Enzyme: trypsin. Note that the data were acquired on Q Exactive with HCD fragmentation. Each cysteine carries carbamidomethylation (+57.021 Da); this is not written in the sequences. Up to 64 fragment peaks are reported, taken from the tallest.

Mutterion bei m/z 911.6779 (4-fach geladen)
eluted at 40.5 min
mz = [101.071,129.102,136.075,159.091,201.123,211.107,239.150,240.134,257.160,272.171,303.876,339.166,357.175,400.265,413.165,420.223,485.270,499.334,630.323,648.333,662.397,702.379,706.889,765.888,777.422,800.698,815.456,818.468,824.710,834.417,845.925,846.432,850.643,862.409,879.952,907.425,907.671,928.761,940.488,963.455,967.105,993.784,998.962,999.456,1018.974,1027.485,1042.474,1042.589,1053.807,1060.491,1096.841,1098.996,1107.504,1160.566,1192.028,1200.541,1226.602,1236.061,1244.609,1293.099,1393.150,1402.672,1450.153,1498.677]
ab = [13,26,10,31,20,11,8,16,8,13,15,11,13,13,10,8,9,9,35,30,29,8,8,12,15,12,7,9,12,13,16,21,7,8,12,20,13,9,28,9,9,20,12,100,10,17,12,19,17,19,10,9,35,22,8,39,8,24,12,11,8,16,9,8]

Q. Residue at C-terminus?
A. Arginine, i.e. R.

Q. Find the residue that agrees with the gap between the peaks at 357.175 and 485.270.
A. The step is 128.095; lysine (K) has residue mass 128.095 and matches it.

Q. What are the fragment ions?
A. immonium Q = 101.071, immonium Y = 136.075, immonium W = 159.091, a2 = 201.123, b2-H2O = 211.107, int. QK = 257.160, y2 = 272.171, b3-H2O = 339.166, b3 = 357.175, y3 = 400.265, int. PN(+0.98)AE = 413.165, int. QKY = 420.223, b4 = 485.270, y4 = 499.334, b5-H2O = 630.323, b5 = 648.333, y5 = 662.397, y12²⁺ = 765.888, y6 = 777.422, y18³⁺ = 800.698, y13²⁺ = 834.417, precursor-NH3⁴⁺ = 907.425, precursor-NH3⁴⁺ isotope = 907.671, y22³⁺ = 928.761, y7 = 940.488, y15²⁺ = 963.455, y23³⁺ = 967.105, y24³⁺ = 999.456, y16-NH3²⁺ = 1018.974, y16²⁺ = 1027.485, b9-H2O = 1042.474, y25³⁺ = 1053.807, b9 = 1060.491, y17-NH3²⁺ = 1098.996, y17²⁺ = 1107.504, y9 = 1160.566, y18-NH3²⁺ = 1192.028, y18²⁺ = 1200.541, b11-H2O = 1226.602, y19²⁺ = 1236.061, b11 = 1244.609, y11 = 1402.672, y23²⁺ = 1450.153, y24²⁺ = 1498.677

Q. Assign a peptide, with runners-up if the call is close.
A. EVQKYPN(+0.98)AELAWCQEEHKNQGYYDYVKPR
Match confidence: 90%

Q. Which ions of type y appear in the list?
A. y2, y3, y4, y5, y6, y7, y9, y11, y12, y13, y15, y16, y17, y18, y19, y22, y23, y24 and y25.

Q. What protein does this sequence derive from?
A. 2-oxoglutarate dehydrogenase complex component E1 (OGDH, Q02218), residues 944 to 972.

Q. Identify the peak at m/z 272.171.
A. m/z 272.171 = y2; the last 2 residues (PR), charge 1+.